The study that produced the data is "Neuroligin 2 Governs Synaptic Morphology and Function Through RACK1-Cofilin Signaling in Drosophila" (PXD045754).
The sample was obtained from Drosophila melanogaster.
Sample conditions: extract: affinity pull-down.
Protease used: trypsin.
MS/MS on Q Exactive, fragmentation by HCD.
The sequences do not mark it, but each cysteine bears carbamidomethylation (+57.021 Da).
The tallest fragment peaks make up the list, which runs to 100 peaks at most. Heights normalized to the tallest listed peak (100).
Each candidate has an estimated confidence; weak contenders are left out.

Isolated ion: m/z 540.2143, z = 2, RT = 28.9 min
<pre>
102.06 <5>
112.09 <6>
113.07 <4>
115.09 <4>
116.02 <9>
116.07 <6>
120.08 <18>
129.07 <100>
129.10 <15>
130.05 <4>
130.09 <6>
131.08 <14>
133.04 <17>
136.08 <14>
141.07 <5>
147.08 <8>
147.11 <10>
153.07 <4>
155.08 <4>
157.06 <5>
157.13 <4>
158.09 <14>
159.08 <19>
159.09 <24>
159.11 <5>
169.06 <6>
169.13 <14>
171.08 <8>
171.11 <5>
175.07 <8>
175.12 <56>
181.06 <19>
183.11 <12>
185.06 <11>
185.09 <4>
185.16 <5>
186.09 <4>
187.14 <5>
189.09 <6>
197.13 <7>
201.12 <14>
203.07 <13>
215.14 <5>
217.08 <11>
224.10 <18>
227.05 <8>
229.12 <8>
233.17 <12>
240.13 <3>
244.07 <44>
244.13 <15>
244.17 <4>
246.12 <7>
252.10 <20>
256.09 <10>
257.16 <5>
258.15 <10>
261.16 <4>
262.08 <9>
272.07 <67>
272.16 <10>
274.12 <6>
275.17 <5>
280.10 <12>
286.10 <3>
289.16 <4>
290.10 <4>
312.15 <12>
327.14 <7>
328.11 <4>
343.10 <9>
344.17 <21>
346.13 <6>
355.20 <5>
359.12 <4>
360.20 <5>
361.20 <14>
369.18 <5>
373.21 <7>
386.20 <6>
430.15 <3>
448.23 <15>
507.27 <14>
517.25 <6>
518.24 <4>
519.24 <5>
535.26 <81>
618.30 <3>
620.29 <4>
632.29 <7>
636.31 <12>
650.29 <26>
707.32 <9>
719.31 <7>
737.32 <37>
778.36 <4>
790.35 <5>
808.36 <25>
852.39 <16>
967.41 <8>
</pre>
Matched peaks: 112.09 -> immonium R-NH3, 133.04 -> immonium C(cam), 158.09 -> y1-NH3, 159.09 -> immonium W, 175.12 -> y1, 244.07 -> a2, 272.07 -> b2, 290.10 -> int. SDS, 344.17 -> y2-NH3, 361.20 -> y2, 448.23 -> y3, 517.25 -> y4-H2O, 535.26 -> y4, 632.29 -> y5-H2O, 650.29 -> y5, 719.31 -> y6-H2O, 737.32 -> y6, 790.35 -> y7-H2O, 808.36 -> y7
Peptide matches:
  [Gln->pyro-Glu]-QCASDSSWR | confident, 99%
Modifications: cyclisation to pyroglutamate on the N-terminus; Molecular formula: C43H62N14O17S; Calculated monoisotopic mass: 1078.4138 Da; Error: +0.2 ppm; Intensity explained: 39%; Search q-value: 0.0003; Protein: Serine/threonine-protein phosphatase PP2A 65 kDa regulatory subunit (Pp2A-29B, P36179); Residues: 252-260; Species: Drosophila melanogaster; Observed mass: 1078.414 Da; Order taken from the database: Q1-C2